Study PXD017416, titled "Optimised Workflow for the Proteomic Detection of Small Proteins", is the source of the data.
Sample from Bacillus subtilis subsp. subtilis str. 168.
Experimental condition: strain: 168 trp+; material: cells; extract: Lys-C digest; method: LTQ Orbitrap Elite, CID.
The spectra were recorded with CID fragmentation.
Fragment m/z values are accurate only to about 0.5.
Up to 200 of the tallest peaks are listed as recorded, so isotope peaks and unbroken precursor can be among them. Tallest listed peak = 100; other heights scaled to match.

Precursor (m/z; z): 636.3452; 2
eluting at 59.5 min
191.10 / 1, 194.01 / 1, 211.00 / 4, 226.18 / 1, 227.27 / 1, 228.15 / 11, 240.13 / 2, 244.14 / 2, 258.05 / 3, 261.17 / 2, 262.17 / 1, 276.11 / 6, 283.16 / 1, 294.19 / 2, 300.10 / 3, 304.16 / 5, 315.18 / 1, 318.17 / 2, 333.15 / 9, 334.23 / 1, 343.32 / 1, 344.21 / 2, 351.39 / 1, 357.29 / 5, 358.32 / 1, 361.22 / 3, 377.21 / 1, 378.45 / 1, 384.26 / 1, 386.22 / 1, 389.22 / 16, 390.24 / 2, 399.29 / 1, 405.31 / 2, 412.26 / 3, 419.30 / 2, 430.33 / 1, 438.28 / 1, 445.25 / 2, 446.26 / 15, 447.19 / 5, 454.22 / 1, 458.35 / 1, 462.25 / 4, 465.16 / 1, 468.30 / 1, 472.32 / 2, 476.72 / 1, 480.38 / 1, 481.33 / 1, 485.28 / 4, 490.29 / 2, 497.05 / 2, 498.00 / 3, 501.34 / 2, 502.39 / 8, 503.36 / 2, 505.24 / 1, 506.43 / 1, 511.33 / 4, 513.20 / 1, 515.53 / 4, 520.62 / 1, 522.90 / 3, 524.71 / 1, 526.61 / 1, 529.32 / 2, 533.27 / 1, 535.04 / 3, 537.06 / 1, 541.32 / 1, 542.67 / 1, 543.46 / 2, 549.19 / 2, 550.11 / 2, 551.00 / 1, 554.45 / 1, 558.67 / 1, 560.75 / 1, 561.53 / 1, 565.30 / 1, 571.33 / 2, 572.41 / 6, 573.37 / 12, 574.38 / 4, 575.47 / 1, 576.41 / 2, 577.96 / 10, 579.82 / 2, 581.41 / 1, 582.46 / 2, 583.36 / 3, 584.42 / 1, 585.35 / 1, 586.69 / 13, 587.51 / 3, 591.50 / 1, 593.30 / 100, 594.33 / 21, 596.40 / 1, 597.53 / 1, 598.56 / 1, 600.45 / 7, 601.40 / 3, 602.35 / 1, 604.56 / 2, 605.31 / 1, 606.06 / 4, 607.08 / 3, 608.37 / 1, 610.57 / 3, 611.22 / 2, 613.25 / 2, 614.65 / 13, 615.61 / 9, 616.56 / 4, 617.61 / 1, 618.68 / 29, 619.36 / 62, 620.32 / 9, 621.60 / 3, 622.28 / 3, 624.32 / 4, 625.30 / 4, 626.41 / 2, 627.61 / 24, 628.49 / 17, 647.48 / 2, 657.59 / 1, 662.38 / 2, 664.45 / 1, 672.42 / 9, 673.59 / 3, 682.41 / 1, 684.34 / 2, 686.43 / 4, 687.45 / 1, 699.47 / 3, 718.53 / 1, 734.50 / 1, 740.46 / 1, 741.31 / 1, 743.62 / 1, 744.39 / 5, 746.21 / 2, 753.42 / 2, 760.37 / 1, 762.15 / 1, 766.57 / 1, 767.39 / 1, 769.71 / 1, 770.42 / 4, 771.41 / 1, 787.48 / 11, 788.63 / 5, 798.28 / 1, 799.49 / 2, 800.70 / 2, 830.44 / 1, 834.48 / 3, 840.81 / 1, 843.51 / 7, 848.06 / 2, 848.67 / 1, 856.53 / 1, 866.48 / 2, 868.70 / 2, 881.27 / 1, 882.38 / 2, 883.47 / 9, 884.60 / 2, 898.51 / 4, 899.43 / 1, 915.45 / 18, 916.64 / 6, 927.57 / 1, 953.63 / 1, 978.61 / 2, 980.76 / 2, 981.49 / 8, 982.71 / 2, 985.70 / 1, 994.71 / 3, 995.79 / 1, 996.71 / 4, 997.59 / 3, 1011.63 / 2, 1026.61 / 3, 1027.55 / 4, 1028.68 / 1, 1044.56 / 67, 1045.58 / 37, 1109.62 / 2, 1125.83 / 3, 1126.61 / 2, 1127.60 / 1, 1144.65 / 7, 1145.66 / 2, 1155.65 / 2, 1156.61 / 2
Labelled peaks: 276.11 y2; 389.22 y3; 502.39 y4; 573.37 y5; 672.42 y6; 787.48 y7; 915.45 y8; 1044.56 y9; 586.69 y10^2; 228.15 b2; 357.29 b3; 699.47 b6; 883.47 b8; 898.51 y8-NH3; 1026.61 y9-H2O; 1027.55 y9-NH3; 1155.65 y10-NH3; 577.96 y10-H2O^2; 753.42 b7-NH3; 627.61 prec-H2O^2; 358.32 b3+i; 390.24 y3+i; 503.36 y4+i; 574.38 y5+i; 673.59 y6+i; 788.63 y7+i; 884.60 b8+i; 899.43 y8-NH3+i; 916.64 y8+i; 1028.68 y9-NH3+i; 1045.58 y9+i
Call: VQEQDVAILEK - 0.99
Modifications: none
Calculated mass: 1270.6769 Da
Precursor mass error: -0.8 ppm
Intensity explained: 33%
Bond coverage: 9 of 10
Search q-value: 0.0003
Source protein: Uncharacterized protein YwnB (ywnB, P71037)
Location: 37-47
Neutral mass: 1270.676 Da
Stretches of unproven order: E10-K11